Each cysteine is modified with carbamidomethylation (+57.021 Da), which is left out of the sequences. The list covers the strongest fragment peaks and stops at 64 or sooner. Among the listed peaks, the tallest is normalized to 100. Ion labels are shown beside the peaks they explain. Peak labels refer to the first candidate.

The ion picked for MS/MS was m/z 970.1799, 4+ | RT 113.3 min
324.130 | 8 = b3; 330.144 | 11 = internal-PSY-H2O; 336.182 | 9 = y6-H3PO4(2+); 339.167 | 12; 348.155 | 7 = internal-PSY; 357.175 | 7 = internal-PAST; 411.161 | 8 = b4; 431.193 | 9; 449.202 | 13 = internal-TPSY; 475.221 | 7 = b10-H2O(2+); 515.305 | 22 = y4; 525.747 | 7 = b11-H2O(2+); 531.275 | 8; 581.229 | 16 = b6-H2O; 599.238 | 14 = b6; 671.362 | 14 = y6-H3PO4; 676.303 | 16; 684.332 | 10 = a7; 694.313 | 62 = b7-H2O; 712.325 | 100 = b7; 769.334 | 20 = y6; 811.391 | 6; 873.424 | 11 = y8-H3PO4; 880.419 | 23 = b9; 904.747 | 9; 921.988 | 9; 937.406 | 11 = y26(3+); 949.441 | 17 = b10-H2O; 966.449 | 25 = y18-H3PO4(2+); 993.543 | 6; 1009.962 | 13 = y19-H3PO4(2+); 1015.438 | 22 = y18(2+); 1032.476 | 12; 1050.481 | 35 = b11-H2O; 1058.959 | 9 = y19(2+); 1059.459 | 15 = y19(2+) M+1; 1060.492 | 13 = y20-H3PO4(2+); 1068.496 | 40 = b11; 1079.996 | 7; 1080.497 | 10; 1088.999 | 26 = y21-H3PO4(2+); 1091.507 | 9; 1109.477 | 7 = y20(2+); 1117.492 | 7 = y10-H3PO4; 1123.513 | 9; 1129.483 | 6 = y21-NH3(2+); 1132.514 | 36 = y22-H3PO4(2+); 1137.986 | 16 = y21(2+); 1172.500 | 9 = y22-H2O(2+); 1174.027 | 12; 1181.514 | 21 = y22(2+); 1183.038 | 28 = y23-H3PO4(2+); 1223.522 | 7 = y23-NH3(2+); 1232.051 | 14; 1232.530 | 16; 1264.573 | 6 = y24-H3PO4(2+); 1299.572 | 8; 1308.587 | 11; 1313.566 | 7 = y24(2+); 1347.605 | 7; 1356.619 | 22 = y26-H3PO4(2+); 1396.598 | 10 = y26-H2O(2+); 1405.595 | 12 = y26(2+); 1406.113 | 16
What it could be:
* GEHSSTLPASTPSYTSGTSPTSLSSLEEDSDSS[+79.9663]PSRR	moderate
* GEHSSTLPASTPSYTSGTSPTSLSSLEEDSDS[+79.9663]SPSRR	very weak
Localization is not certain.
Precursor neutral mass: 3876.690 Da

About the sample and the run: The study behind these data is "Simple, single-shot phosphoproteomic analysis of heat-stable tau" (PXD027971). The study's record names Macaca mulatta and Rattus norvegicus. Recorded for this sample: material: dorsolateral prefrontal cortex; time: 15.5 years of age; age group: young; extract: heat-stable fraction, TiO2 phosphopeptide enrichment. The peptides result from digestion with trypsin. The instrument in this experiment was Q Exactive.